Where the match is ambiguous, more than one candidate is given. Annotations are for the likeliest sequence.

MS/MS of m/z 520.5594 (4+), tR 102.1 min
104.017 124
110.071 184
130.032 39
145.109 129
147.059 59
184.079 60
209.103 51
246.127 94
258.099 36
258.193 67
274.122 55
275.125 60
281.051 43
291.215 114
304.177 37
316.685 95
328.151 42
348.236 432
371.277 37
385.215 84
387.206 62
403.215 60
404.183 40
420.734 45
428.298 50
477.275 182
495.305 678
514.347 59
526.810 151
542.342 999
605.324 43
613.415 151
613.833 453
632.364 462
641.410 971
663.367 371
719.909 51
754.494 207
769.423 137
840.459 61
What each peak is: 110.071 [immonium H] | 145.109 [whole tag] | 209.103 [internal AH] | 246.127 [internal VC(pam)-CO] | 258.193 [b1] | 274.122 [internal VC(pam)] | 275.125 [internal HH] | 291.215 [y1] | 316.685 [y4 2+] | 348.236 [y2] | 371.277 [b2] | 385.215 [y5 2+] | 387.206 [internal LVC(pam)] | 420.734 [y6 2+] | 428.298 [b3] | 477.275 [y7 2+] | 495.305 [y3] | 514.347 [a4] | 526.810 [y8 2+] | 542.342 [b4] | 605.324 [y9-NH3 2+] | 613.415 [a5] | 613.833 [y9 2+] | 632.364 [y4] | 641.410 [b5] | 663.367 [y10 2+] | 719.909 [y11 2+] | 754.494 [b6] | 769.423 [y5] | 840.459 [y6]
Peptide call: (itraq4)-LLGNVLVC(pam)VLAHHFGK(itraq4) (fairly confident)
Molecular formula: C91[13C]6H159N25[15N]2O21S; Precursor mass error: +0.9 ppm; Backbone bonds with an ion: 15 of 15; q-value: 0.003; Protein: Hemoglobin subunit beta (HBB, P68871); Organism: Homo sapiens; Neutral mass: 2078.208 Da; Order not fixed by the main ion series: none

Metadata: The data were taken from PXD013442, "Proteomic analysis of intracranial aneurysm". The sample is from Homo sapiens. Protease used: trypsin. The instrument was LTQ Orbitrap, and the fragmentation method was HCD.